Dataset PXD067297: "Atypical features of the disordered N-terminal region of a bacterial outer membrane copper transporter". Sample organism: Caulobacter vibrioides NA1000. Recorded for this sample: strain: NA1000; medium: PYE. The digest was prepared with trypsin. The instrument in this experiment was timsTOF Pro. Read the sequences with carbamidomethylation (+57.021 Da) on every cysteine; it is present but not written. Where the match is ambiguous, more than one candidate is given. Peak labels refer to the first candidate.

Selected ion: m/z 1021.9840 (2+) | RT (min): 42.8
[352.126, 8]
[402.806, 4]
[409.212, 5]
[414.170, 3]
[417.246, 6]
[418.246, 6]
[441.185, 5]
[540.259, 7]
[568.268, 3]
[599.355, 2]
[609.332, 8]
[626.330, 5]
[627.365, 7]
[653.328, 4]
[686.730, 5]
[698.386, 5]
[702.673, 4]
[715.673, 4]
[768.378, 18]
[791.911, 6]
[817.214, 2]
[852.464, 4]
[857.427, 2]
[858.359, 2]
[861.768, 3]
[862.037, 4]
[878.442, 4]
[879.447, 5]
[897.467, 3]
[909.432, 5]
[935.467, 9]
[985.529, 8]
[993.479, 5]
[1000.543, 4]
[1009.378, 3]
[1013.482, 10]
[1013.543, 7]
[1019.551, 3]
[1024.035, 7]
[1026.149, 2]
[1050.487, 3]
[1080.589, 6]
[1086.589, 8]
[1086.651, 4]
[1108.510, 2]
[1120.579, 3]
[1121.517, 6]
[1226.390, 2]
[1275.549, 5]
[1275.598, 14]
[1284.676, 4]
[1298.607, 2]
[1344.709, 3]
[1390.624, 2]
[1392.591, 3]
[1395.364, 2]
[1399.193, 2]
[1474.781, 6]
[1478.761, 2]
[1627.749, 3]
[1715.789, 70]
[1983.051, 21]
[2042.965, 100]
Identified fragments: 417.246: y3+; 540.259: b5+; 768.378: b7+; 878.442: y8+; 935.467: y9+; 993.479: b10+; 1013.482: prec-NH3++; 1050.487: y10+; 1108.510: b11+; 1121.517: y11+; 1275.598: y13+; 1390.624: y14+; 1715.789: y17+; 2042.965: prec+
Candidates:
- LDVPDLDPGADGTMTAGEIR (90%)
Modifications: none
Formula: C85H139N23O33S
Calculated monoisotopic mass: 2041.9626 Da
Precursor mass error: -4.5 ppm
Backbone bonds with an ion: 9 of 19
Protein match: Ribonuclease T2 (CCNA_00030, A0A0H3C3L9)
Order not fixed by the main ion series: L1-V3, P4-D5, P8-G9, T13-G17, E18-R20